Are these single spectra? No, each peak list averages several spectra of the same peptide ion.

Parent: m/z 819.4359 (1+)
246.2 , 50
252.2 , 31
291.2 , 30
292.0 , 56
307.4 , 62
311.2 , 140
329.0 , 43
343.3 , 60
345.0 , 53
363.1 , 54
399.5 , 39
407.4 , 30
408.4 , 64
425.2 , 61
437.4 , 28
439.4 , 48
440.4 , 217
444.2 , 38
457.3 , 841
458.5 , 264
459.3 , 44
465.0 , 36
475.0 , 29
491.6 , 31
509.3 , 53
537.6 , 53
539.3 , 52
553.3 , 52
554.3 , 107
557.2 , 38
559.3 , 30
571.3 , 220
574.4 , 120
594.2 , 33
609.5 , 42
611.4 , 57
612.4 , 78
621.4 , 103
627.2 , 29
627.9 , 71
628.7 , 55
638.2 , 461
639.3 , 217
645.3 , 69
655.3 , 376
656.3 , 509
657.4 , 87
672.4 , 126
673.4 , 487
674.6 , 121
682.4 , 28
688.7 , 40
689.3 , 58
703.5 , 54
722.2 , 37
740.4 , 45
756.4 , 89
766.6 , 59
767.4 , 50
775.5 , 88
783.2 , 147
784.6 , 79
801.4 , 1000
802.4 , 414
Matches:
#1 FTNPNVK (prob. 99%)
Elemental formula: C37H58N10O11; Explained intensity: 49%; Bond coverage: 5 of 6; Protein: Iron-binding protein IscA (iscA, P0AAC8)
What each peak is:
y4+: 457.3
y5-NH3+: 554.3
y5+: 571.3
b5+: 574.4
b6-H2O+: 655.3
b6-NH3+: 656.3
b6-NH3+ 13C: 657.4
y6+: 672.4
b6+: 673.4
b6+ 13C: 674.6
precursor-H2O+: 801.4

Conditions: The material is from Escherichia coli. For these spectra the fragmentation method was CID. Low-resolution MS/MS; allow 0.5 m/z on fragment masses.